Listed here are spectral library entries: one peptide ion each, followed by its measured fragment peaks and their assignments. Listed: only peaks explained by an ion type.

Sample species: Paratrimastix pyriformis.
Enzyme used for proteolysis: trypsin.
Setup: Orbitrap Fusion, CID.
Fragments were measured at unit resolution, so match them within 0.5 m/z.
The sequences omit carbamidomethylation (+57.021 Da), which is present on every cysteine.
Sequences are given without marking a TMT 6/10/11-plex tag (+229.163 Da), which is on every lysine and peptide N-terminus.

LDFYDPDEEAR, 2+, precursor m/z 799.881
246.2 4 y2
458.3 12 b2
504.3 16 y4
605.4 3 b3
716.3 90 y6
717.5 7 y6 iso1
790.9 12 precursor-H2O++
883.5 100 b5
1095.6 12 b7
1141.7 12 y9
1353.8 7 b9
Match probability: 0.99